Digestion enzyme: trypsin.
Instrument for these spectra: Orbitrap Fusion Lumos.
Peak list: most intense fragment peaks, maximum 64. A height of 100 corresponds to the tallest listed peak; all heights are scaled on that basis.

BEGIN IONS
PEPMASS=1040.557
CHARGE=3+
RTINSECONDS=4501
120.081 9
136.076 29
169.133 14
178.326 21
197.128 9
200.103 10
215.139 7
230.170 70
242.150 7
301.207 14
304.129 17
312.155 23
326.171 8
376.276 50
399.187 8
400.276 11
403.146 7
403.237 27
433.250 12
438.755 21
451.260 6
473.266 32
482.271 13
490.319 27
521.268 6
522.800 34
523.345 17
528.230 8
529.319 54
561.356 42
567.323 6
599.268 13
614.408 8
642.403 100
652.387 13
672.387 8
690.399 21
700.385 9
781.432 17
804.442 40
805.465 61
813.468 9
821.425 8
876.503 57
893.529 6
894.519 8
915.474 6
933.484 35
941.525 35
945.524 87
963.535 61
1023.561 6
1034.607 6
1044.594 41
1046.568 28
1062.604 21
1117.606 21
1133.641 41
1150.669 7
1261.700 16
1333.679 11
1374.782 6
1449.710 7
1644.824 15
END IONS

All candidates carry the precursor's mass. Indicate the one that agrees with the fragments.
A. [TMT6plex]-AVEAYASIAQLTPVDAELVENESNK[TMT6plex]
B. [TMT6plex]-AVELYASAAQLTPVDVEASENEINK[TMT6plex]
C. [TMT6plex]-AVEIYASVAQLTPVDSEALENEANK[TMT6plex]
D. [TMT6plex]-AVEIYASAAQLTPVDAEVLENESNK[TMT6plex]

C - [TMT6plex]-AVEIYASVAQLTPVDSEALENEANK[TMT6plex].

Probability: 0.99
Peak annotations:
b4	642.403
b7-H2O	945.524
whole tag	230.170
b5	805.465
b7	963.535
b6	876.503
b3	529.319
y1	376.276
y3	561.356
b9	1133.641
b8-H2O	1044.594
y5	804.442
y6	933.484
immonium Y	136.076
y7	1046.568
y2	490.319
int(PVD)	312.155
y8	1117.606
y4	690.399
b8	1062.604
b10	1261.700
y13	1644.824
int(PV-CO)	169.133
b1	301.207
int(PVDSEA)	599.268
b2	400.276
y10	1333.679
int(AQ)	200.103
int(PV)	197.128
a4	614.408
int(PVDS)	399.187
int(PVDSE)	528.230
y4-H2O	672.387
int(QL)	242.150
int(LT)	215.139
int(DSEA)	403.146
a8	1034.607
b11	1374.782
y6-H2O	915.474